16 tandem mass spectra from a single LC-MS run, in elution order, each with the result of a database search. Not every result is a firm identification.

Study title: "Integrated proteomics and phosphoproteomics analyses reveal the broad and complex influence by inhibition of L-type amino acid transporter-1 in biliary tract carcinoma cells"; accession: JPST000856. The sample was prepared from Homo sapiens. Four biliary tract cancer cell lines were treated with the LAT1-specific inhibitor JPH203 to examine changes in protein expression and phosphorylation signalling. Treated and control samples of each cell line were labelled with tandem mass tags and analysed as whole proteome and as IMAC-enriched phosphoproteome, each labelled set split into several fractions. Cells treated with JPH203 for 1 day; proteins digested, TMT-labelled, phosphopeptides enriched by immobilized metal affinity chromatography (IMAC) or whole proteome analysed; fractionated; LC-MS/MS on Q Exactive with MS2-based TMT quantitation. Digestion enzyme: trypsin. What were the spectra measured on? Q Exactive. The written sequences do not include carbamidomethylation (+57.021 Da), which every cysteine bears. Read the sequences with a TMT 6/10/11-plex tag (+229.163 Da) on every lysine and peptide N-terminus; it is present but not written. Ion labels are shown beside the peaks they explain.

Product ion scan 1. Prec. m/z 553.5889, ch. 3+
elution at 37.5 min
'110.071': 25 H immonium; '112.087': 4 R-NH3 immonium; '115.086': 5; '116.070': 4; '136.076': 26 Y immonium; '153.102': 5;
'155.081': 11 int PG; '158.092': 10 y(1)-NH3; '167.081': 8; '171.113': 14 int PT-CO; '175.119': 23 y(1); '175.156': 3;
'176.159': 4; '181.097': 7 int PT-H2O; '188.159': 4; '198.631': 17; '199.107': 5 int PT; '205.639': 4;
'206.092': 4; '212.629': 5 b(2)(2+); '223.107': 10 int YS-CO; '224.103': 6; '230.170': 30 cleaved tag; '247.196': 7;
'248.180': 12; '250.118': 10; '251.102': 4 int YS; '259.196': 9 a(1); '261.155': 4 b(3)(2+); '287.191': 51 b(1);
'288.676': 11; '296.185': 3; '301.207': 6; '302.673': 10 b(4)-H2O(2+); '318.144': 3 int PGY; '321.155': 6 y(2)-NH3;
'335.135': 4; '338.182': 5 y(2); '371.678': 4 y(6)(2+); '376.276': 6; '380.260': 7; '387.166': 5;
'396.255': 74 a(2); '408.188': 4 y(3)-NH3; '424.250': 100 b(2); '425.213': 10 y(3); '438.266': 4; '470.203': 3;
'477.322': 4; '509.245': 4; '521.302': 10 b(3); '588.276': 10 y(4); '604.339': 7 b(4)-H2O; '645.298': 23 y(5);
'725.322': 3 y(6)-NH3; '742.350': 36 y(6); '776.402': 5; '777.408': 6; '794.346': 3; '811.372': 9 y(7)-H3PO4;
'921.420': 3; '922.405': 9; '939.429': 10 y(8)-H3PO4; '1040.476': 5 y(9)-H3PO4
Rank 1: GHPTQS(ph)PGYSYR
Certainty: 0.80
Also possible: GHPT(ph)QSPGYSYR (0.15)

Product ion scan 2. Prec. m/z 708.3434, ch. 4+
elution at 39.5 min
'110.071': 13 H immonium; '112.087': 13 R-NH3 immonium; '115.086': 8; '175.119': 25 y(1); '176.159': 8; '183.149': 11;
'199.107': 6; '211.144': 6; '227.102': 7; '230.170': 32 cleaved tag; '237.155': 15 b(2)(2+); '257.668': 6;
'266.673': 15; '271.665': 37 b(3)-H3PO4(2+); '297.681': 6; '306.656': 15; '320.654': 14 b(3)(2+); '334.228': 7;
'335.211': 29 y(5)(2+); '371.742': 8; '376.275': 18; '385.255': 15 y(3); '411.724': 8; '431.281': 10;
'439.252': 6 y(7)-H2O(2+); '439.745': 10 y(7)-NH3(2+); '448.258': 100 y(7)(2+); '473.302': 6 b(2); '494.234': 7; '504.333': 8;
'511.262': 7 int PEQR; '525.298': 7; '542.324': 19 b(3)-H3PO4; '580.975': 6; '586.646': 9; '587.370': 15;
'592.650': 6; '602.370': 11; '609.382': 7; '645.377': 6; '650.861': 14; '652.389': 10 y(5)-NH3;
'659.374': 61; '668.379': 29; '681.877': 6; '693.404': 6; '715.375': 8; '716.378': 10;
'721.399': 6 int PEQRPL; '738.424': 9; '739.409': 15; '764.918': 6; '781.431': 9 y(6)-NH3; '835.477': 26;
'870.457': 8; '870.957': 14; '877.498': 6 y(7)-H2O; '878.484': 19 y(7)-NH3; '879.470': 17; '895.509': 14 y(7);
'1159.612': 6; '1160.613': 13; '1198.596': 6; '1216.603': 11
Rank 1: SRS(ph)PITTNHRPS(ph)PDPEQRPLR
Certainty: 0.65
Also possible: SRS(ph)PITT(ph)NHRPSPDPEQRPLR (0.10); SRS(ph)PIT(ph)TNHRPSPDPEQRPLR (0.10)

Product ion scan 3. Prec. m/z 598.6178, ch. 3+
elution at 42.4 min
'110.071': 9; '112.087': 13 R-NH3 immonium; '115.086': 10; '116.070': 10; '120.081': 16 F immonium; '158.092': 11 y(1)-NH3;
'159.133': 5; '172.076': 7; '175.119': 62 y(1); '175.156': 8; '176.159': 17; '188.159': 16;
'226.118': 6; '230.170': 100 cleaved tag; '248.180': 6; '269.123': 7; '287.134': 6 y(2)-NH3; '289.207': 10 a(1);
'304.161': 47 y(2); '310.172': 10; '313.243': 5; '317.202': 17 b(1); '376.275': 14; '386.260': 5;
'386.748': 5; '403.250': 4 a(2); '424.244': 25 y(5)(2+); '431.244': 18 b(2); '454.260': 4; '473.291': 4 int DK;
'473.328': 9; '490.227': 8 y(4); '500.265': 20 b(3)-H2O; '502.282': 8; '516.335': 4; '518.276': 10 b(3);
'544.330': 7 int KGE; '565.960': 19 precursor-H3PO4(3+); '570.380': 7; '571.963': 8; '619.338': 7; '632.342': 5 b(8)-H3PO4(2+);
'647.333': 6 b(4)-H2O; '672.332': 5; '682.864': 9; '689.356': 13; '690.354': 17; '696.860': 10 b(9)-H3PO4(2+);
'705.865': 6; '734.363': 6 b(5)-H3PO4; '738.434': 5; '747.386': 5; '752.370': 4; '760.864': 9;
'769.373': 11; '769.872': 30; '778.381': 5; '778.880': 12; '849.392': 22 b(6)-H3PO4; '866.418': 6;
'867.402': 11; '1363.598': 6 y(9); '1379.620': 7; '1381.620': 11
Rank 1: SNSFS(ph)DKGEER
Certainty: 0.90
Also possible: SNS(ph)FSDKGEER (0.10)

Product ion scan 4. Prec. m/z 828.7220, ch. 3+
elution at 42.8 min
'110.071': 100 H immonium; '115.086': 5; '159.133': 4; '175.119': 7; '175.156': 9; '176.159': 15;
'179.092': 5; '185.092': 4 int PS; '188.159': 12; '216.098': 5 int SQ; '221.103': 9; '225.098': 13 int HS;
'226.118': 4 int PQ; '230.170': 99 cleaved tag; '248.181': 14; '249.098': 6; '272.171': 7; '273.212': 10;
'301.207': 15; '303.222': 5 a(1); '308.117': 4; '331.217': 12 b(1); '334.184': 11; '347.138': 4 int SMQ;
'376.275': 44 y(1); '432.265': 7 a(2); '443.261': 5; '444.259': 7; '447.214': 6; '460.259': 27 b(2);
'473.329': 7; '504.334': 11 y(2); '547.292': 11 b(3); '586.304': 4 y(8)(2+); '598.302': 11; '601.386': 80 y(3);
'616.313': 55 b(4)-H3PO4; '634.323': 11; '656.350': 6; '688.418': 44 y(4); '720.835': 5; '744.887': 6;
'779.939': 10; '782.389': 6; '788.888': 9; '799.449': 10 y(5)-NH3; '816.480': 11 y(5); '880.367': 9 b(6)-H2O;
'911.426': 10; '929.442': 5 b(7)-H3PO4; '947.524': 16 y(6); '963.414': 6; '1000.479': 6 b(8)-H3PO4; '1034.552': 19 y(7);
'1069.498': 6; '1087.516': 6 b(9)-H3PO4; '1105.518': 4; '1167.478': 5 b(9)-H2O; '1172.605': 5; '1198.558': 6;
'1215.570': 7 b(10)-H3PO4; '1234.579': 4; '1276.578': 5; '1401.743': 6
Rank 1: TESS(ph)PSEASQHSMQSPQK
Certainty: 0.50
Also possible: TESSPS(ph)EASQHSMQSPQK (0.50)

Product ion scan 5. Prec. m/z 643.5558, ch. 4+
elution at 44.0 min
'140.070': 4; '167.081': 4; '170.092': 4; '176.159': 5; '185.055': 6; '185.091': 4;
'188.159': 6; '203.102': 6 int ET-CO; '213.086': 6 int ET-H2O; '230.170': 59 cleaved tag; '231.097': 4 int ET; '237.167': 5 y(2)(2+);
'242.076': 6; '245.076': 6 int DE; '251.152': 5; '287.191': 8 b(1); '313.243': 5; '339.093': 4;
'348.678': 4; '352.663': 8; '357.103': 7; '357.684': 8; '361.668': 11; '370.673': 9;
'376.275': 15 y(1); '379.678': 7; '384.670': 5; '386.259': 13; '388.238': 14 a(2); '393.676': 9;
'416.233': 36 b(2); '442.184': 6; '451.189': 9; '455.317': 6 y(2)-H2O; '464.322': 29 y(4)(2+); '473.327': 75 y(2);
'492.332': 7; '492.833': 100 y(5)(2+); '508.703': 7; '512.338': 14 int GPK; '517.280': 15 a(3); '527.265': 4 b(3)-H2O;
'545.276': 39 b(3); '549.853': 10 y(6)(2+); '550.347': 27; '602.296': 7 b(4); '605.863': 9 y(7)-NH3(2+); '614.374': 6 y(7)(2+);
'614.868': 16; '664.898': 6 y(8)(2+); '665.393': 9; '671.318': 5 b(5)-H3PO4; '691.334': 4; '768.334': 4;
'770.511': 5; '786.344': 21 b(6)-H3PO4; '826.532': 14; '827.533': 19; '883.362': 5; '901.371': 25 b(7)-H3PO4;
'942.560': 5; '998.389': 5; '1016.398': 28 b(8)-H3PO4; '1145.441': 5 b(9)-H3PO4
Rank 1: GEEGS(ph)DDDETENGPKPK
Certainty: 0.99

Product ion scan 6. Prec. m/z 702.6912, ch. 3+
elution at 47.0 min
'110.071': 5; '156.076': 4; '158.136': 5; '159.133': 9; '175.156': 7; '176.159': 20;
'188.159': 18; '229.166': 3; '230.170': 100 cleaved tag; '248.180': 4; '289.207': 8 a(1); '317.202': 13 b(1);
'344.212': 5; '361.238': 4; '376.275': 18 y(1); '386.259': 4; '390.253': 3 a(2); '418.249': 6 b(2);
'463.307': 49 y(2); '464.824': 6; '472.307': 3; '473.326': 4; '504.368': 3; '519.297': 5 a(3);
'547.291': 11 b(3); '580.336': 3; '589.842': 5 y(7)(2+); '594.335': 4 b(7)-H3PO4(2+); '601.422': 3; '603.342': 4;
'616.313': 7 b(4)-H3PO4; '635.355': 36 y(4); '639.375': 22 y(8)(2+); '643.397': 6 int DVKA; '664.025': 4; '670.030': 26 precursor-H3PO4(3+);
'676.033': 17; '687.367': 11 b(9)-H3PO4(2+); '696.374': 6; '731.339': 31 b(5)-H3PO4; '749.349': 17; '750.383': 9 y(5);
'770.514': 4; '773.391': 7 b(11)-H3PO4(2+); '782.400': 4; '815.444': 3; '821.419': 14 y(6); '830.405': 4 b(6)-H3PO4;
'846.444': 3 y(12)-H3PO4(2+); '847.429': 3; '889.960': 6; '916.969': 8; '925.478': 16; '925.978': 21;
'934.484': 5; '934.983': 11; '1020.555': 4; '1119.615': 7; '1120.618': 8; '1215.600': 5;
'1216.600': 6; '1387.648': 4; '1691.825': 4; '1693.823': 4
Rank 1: STES(ph)DVKADGDSK
Certainty: 0.99

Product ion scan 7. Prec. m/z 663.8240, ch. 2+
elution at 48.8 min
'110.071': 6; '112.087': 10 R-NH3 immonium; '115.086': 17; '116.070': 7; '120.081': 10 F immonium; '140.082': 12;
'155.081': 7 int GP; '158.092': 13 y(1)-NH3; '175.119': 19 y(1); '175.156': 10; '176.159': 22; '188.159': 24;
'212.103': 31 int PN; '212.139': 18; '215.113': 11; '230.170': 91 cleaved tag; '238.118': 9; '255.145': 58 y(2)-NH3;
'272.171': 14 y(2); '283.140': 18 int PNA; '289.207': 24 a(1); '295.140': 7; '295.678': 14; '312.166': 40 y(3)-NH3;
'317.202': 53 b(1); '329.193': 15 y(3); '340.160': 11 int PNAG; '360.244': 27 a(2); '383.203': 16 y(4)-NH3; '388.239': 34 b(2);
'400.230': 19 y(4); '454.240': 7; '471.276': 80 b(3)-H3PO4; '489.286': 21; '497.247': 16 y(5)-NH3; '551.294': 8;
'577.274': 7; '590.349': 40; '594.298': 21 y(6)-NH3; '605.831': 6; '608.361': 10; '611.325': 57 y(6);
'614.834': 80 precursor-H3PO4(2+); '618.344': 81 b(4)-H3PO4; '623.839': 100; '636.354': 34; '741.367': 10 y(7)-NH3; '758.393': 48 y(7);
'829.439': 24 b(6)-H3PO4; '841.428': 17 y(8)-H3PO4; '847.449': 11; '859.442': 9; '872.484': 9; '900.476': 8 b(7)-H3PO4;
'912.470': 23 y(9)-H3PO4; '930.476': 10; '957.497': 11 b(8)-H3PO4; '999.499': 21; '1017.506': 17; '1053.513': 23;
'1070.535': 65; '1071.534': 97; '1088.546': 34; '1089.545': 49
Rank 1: SAT(ph)FPNAGPR
Certainty: 0.99

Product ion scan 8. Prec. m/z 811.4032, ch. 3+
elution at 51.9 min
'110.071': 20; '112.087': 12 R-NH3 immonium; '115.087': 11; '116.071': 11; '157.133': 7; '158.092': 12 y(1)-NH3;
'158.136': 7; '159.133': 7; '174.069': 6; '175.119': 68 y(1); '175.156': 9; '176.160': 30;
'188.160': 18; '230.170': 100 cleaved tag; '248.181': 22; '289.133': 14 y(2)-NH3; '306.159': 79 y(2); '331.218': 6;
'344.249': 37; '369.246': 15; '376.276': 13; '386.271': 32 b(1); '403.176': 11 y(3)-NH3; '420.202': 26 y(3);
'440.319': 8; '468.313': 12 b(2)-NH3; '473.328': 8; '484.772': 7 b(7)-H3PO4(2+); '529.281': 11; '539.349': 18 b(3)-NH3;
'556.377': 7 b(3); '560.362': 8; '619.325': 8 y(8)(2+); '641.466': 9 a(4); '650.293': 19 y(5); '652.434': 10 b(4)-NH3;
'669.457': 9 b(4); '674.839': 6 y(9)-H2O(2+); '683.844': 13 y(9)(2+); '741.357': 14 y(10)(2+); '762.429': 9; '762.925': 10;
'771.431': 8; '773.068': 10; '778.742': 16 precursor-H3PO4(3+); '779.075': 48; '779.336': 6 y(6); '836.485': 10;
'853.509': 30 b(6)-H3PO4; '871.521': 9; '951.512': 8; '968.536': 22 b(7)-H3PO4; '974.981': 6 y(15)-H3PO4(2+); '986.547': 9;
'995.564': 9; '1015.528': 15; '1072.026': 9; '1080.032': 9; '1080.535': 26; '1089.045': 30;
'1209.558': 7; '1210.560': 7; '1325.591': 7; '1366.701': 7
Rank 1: RVALS(ph)DDETKETENMR
Certainty: 0.99

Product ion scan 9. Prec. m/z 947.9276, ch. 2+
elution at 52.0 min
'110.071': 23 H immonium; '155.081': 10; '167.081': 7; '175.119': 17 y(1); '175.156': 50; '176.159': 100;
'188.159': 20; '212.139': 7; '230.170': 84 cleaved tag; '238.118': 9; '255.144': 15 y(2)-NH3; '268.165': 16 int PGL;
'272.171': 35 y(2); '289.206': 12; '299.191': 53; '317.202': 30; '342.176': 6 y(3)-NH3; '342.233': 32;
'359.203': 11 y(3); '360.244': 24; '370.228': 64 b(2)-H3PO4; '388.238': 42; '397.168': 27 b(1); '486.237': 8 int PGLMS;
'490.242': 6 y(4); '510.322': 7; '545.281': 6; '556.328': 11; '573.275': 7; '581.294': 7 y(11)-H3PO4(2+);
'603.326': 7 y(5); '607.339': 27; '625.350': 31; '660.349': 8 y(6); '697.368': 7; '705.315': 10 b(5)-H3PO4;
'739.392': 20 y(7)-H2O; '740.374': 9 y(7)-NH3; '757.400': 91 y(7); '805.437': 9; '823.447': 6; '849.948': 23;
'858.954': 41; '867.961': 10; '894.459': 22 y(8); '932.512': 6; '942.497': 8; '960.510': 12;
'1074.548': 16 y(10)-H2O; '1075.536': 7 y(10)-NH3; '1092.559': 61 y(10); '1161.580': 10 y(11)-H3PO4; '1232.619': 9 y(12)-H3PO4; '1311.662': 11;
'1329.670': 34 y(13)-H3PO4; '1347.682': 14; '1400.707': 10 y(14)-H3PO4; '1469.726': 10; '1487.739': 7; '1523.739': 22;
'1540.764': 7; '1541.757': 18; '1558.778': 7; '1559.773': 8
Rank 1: S(ph)APAS(ph)PTHPGLMSPR
Certainty: 0.90
Also possible: S(ph)APASPT(ph)HPGLMSPR (0.10)

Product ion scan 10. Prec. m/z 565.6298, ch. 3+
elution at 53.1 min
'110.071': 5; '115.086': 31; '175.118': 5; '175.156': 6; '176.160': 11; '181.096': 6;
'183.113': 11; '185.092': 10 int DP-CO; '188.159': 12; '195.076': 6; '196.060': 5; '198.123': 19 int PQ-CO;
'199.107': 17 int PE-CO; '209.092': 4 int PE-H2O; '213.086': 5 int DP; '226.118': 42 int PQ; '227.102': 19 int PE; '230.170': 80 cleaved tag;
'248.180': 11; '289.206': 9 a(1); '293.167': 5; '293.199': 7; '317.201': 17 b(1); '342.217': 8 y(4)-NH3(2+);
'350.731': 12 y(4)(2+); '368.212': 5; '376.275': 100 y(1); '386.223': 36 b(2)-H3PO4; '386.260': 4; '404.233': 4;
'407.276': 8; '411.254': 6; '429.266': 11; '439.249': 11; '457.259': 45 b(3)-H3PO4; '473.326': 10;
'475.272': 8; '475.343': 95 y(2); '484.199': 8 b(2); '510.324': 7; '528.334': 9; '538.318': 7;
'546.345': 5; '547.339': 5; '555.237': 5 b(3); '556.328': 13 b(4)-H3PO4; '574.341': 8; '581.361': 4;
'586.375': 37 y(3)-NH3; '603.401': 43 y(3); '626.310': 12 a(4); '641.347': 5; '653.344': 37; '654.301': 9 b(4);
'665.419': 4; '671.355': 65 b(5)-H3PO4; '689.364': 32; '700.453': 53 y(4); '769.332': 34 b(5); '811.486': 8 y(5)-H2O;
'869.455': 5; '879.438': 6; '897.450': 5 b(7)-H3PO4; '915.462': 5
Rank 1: SS(ph)AVDPEPQVK
Certainty: 0.98

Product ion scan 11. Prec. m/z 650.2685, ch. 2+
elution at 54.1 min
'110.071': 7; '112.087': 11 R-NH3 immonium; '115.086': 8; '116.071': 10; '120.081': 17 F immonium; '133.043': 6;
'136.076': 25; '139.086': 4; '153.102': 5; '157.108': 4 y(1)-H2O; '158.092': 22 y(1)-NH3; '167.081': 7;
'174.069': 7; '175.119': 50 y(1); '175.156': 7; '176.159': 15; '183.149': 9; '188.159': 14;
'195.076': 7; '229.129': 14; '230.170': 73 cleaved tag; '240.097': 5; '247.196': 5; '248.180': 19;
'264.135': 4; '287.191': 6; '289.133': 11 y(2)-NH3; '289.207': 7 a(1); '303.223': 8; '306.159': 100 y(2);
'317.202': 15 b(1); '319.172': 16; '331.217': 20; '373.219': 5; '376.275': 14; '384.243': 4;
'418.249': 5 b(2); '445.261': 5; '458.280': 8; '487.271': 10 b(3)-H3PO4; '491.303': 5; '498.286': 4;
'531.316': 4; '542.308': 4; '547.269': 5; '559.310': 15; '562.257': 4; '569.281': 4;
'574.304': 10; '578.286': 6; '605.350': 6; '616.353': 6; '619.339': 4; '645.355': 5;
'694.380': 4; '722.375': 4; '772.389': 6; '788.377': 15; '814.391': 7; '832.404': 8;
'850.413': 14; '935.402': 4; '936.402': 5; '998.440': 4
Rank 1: STS(ph)M(ox)FDMR
Certainty: 0.95

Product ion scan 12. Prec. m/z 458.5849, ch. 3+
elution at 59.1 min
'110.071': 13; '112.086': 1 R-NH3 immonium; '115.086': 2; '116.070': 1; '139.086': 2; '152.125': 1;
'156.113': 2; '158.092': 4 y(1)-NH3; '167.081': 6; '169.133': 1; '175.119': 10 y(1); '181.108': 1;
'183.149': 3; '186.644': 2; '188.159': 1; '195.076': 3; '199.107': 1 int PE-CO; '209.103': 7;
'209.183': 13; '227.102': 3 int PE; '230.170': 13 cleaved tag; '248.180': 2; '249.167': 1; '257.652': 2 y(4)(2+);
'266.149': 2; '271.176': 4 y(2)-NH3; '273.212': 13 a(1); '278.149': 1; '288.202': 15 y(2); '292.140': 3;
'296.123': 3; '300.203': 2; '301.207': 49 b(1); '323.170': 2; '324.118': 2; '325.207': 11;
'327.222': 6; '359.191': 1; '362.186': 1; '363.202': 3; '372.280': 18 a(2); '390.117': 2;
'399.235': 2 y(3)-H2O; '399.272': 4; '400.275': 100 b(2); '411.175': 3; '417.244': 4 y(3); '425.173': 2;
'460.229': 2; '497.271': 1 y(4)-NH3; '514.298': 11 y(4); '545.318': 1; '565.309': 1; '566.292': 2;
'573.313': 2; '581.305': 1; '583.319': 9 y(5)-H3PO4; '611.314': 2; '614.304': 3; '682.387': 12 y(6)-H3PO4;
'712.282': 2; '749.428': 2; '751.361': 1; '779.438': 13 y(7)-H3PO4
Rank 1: AVPPVS(ph)PELR
Certainty: 0.99

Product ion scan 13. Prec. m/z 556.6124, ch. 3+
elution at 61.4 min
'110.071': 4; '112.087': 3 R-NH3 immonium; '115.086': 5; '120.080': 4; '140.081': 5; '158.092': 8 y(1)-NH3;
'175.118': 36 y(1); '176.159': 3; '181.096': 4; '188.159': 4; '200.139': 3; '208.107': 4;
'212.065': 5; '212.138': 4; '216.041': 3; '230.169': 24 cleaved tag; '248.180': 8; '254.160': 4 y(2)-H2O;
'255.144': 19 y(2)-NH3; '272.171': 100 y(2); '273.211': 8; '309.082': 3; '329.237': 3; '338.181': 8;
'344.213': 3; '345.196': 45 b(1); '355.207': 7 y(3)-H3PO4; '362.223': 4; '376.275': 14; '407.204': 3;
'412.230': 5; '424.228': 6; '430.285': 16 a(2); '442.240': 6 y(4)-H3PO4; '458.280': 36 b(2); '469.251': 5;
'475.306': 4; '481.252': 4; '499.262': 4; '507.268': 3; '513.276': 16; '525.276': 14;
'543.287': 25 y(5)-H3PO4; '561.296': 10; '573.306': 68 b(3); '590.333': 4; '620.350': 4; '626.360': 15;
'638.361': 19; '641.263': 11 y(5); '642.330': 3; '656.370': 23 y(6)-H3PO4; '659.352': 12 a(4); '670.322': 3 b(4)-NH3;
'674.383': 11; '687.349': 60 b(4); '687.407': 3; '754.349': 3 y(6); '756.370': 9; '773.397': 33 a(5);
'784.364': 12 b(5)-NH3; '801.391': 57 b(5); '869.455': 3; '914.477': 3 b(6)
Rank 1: DIDNNLITST(ph)PR
Certainty: 0.90

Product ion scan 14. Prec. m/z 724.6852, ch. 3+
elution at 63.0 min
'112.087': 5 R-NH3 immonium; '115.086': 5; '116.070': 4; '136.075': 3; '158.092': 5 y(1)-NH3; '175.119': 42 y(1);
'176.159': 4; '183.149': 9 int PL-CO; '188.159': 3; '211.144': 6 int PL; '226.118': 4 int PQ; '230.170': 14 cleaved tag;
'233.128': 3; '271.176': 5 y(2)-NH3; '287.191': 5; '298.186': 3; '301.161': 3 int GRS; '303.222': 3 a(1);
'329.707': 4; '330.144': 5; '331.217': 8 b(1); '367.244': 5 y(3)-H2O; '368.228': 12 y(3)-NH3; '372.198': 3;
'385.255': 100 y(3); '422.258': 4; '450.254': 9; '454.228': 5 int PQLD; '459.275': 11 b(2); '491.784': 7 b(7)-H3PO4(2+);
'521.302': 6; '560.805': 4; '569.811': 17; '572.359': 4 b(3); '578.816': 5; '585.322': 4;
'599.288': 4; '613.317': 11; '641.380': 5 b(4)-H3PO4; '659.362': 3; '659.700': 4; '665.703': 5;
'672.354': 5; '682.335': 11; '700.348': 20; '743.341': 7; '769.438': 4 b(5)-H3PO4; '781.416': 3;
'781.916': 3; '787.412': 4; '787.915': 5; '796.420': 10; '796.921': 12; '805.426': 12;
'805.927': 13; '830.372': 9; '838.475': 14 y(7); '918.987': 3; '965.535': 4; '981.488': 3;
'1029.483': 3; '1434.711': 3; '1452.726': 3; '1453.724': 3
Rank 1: TQLS(ph)QGRSS(ph)PQLDPLR
Certainty: 0.75
Also possible: TQLS(ph)QGRS(ph)SPQLDPLR (0.15); TQLSQGRS(ph)S(ph)PQLDPLR (0.05)

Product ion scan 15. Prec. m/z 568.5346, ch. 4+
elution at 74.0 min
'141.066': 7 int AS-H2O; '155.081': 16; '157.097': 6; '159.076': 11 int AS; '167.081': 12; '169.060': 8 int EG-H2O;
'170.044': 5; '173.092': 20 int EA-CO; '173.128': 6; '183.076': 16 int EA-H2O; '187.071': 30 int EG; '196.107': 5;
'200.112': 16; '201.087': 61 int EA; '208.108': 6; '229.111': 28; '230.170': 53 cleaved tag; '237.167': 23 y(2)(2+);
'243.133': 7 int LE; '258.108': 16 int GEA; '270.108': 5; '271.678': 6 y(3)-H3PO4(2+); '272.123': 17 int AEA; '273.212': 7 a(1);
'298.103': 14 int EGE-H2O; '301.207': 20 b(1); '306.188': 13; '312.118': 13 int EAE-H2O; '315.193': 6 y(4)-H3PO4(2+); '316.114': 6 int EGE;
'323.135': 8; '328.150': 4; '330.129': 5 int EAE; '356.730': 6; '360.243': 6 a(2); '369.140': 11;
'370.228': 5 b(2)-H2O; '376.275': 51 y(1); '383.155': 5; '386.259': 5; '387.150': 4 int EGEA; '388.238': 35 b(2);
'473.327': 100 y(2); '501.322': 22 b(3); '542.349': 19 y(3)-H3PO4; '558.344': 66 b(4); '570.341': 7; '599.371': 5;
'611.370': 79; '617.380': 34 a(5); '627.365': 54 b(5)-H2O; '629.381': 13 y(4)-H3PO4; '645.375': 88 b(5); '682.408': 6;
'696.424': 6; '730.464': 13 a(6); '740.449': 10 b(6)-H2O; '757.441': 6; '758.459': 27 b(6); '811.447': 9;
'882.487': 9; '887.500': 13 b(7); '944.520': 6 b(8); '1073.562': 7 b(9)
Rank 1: ASLGSLEGEAEAEASS(ph)PK
Certainty: 0.98

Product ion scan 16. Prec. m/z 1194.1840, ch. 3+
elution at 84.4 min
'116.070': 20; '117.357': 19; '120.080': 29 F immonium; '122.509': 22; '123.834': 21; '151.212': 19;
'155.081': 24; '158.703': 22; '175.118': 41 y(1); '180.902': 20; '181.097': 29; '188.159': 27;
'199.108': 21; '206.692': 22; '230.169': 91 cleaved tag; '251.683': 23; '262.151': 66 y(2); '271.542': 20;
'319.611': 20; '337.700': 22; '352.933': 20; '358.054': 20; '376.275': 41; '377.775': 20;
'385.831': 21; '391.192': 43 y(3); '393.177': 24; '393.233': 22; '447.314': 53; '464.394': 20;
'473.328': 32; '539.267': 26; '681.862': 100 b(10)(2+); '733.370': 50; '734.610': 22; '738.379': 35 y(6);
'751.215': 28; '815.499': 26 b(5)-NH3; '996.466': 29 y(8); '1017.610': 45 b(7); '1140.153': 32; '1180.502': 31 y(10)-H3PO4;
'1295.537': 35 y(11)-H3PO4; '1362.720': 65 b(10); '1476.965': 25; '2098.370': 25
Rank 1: RYGLLANTEDPTEM(ox)AS(ph)LDS(ph)DEETVFESR
Certainty: 0.45
Also possible: RYGLLANTEDPT(ph)EM(ox)ASLDS(ph)DEETVFESR (0.45)